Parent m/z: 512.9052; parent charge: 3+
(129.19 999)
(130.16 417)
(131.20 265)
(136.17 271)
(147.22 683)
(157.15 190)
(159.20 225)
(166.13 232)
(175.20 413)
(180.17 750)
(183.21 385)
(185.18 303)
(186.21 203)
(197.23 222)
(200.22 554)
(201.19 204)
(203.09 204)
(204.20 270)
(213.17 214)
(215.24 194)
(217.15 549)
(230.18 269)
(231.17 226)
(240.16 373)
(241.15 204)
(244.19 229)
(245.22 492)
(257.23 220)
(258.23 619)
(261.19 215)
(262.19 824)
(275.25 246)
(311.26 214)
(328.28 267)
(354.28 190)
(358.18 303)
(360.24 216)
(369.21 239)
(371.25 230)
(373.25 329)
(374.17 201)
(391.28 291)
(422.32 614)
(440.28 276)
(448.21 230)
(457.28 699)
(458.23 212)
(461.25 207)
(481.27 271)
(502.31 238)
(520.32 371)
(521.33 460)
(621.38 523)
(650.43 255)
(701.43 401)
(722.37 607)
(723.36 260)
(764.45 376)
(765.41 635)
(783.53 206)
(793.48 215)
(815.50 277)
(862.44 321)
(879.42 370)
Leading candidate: AQQELSSATTEEDK 99%
Modifications: none | Calculated mass: 1535.6951 Da | Share of listed intensity explained: 35% | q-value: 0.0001 | Organism: Apis mellifera | Measured neutral mass: 1535.694 Da | Order not shown by the fragments: A1-Q2, L5-S7
Ion assignments: y1-H2O at 129.19, y1 at 147.22, b2 at 200.22, y2-H2O at 244.19, y2 at 262.19, b3-NH3 or y5++ at 311.26, b3 at 328.28, y3 at 391.28, b4-NH3 at 440.28, b4 at 457.28, b4 isotope at 458.23, y4-H2O at 502.31, y4 at 520.32, y5 at 621.38, y6 at 722.37, y6 isotope at 723.36, y7 at 793.48, b8 at 815.50

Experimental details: The sample comes from Apis mellifera. Conditions of this sample: material: hemocytes; extract: cell-surface tryptic shaving peptides. Protease for the digest: trypsin. Mass spectrometer Orbitrap Exploris 240, fragmentation HCD. Fragment tolerance: 0.5 m/z.